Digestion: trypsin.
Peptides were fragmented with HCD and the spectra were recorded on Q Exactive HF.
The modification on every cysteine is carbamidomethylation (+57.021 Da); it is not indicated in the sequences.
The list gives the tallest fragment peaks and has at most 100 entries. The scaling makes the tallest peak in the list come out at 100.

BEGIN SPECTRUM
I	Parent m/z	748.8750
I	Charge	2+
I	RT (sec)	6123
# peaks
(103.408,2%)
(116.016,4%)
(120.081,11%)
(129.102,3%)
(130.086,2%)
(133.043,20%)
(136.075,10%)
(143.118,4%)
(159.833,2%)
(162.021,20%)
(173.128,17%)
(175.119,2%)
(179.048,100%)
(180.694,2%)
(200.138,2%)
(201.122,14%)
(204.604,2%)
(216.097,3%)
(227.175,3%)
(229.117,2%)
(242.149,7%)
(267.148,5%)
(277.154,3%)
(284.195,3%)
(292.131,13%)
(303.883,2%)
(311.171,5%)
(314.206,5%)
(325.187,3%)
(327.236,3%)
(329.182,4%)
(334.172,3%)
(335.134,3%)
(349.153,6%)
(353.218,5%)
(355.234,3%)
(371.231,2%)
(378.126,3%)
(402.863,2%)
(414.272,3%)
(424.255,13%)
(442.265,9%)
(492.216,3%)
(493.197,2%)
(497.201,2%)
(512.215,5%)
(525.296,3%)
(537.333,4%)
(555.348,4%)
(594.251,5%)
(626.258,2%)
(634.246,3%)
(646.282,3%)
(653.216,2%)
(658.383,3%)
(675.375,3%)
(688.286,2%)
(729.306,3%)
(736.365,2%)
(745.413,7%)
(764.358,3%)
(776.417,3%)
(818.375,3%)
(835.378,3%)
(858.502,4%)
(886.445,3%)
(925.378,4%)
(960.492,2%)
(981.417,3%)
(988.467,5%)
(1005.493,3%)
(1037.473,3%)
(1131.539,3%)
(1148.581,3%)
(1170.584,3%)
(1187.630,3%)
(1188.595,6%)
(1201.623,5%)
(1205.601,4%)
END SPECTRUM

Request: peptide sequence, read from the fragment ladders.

Since the precursor at m/z 748.8750 has charge 2+, its neutral mass is 1495.735 Da.

Reading from the C-terminal end, the y series starts at water plus a proton (19.018):
y1 179.048: +160.030 = C(+57.02)
y2 292.131: +113.083 = L/I
y3 349.153: +57.022 = G
y4 512.215: +163.062 = Y
y5 626.258: +114.043 = N
The gap from the last y ion to the whole peptide (MH+) is 870.48, which corresponds to an unread stretch

Starting from a proton (1.007), the b series reads from the N-terminus:
b2 201.122: +200.115 = a gap, perhaps L/I + S, or T + V
b3 314.206: +113.084 = L/I
b4 371.231: +57.025 = G
b5 442.265: +71.034 = A
b6 555.348: +113.083 = L/I
b? 1148.581: +593.233 = an unread stretch
b? 1205.601: +57.020 = G
Last b ion to whole peptide (MH+, less water): 273.13 = a gap, perhaps C(+57.02) + L/I, or S + W

b 555.348 plus y 626.258 differs from the neutral mass plus two protons by 316.14 = a gap, perhaps C(+57.02) + R

These singly charged ions give only part of the sequence: {200.115}LGAL{316.14}NYGLC. I and L are not distinguished.

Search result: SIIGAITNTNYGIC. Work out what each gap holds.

200.115 Da is SI, whose residues add up to 200.116.
316.14 Da is TNT, whose residues add up to 316.138.
Peptide mass: 1495.734 Da (calculated).

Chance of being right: 99%
Peak labels: 133.043: imm(C(cam)) | 136.075: imm(Y) | 173.128: a2 | 179.048: y1 | 201.122: b2 | 216.097: int(TN) | 227.175: int(II) | 242.149: int(IGA) | 284.195: int(IIG) | 292.131: y2 | 311.171: int(ITN-H2O) | 314.206: b3 | 329.182: int(ITN) | 335.134: int(NYG) | 349.153: y3 | 353.218: b4-H2O | 355.234: int(IIGA) | 371.231: b4 | 414.272: a5 | 424.255: b5-H2O | 442.265: b5 | 512.215: y4 | 537.333: b6-H2O | 555.348: b6 | 626.258: y5 | 1037.473: y9-H2O | 1148.581: b11 | 1188.595: b12-NH3 | 1205.601: b12